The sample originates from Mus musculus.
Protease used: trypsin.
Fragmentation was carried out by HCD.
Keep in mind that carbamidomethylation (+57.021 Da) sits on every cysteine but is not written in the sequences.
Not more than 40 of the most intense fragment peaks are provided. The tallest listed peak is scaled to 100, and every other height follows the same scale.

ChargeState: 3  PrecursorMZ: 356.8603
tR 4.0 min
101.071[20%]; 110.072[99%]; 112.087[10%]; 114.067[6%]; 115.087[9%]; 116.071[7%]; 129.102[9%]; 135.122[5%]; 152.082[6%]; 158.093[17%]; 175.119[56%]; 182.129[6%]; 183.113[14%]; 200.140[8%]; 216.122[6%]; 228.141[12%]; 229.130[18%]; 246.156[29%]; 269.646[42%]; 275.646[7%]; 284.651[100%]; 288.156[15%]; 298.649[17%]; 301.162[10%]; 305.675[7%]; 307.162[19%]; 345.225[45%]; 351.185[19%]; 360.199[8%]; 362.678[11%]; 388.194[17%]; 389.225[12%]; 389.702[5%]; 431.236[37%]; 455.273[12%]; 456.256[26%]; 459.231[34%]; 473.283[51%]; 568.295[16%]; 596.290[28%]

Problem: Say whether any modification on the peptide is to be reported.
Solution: No, none.

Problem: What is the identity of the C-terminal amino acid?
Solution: It is arginine (R).

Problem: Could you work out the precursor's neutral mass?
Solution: M = (m/z − 1.00728) × 3 = 1067.559 Da.

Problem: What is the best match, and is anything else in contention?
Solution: SGRSAHQVAR [99%]

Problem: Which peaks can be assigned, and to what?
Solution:
immonium Q: 101.071
immonium H: 110.072
immonium R-NH3: 112.087
y1-NH3: 158.093
y1: 175.119
y2-NH3: 229.130
y2: 246.156
b6++: 298.649
b3: 301.162
y5++: 305.675
y3: 345.225
prec-NH3+++: 351.185
a4: 360.199
b7++: 362.678
b4: 388.194
a5: 431.236
y4-H2O: 455.273
y4-NH3: 456.256
b5: 459.231
y4: 473.283
a6: 568.295
b6: 596.290